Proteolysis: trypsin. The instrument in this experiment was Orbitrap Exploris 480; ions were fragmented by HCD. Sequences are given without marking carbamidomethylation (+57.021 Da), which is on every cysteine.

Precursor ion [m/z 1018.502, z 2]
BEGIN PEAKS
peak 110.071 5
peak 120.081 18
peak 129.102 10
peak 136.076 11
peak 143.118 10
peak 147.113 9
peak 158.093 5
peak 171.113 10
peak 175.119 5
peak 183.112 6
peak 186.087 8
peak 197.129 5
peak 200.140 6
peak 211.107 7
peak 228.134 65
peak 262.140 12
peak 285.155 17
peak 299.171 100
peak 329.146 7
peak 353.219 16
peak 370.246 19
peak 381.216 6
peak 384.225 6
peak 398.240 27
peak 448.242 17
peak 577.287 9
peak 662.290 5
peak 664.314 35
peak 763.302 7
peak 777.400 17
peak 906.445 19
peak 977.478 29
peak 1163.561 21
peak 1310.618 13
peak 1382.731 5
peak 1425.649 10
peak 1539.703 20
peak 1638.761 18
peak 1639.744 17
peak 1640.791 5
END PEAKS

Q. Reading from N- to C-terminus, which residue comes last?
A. The residue is lysine (K).

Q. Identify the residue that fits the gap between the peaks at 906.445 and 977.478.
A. Here the gap is 71.033, a match for alanine (A) with its residue mass of 71.037.

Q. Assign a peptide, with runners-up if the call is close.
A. LNAVVNDFWAEISESVDK, 0.99

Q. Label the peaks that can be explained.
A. 299.171 is b3, 228.134 is b2, 664.314 is y6, 977.478 is y9, 398.240 is b4, 1163.561 is y10, 1539.703 is y13, 370.246 is a4, 906.445 is y8, 120.081 is imm(F), 1638.761 is y14, 448.242 is y4, 777.400 is y7, 285.155 is int NAV, 1310.618 is y11, 262.140 is y2, 1425.649 is y12, 143.118 is int AV-CO, 171.113 is int AV, 129.102 is y1-H2O, 147.113 is y1, 577.287 is y5, 186.087 is int NA, 329.146 is int VND, 211.107 is b2-NH3, 381.216 is b4-NH3, 384.225 is int NAVV, 200.140 is a2, 158.093 is int NA-CO

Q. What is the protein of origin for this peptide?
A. 26S proteasome non-ATPase regulatory subunit 1 (Psmd1, Q3TXS7), residues 27 to 44.

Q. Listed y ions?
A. y1, y2, y4, y5, y6, y7, y8, y9, y10, y11, y12, y13 and y14.

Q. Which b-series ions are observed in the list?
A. b2, b3 and b4.

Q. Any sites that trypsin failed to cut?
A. No, none.